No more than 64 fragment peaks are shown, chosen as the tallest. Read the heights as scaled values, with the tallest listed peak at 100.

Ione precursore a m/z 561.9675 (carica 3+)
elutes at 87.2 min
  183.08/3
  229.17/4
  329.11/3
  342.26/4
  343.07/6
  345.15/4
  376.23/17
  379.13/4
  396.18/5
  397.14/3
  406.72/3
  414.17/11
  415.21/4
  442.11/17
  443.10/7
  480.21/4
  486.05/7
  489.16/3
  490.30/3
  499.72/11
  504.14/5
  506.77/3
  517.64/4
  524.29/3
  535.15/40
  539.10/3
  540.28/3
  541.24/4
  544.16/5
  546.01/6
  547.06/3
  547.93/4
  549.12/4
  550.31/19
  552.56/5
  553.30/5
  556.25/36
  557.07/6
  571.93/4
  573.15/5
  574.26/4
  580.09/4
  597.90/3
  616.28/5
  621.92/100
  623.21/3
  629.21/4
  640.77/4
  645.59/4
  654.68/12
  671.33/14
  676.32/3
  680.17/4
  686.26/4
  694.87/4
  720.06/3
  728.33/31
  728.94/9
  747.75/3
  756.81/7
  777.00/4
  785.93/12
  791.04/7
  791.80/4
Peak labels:
376.23,y1
499.72,y7^2
621.92,y9^2
671.33,y10^2
728.33,y11^2
785.93,y12^2
229.17,b2
343.07,b3
573.15,b5
686.26,b6
654.68,b12^2
414.17,a4
442.11,b4 or y6^2
Peptide call: LDNVMLDAEGHIK[+229.1629], almost certain, 99%
Formula: C70[13C]4H123N18[15N]O23S
Calculated mass: 1682.8864 Da
Precursor error: -3.4 ppm
Explained intensity: 45%
Cleavages seen: 7 of 12
Protein's organism: Homo sapiens
Measured neutral mass: 1682.881 Da
Stretches of unproven order: D7-I12

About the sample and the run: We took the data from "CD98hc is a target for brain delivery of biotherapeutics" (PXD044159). organism=Homo sapiens. Proteins were cut into peptides with trypsin. The peptide ions were fragmented by CID; the mass spectrometer was Orbitrap Fusion. Fragment masses are of low resolution, good to about 0.5 m/z.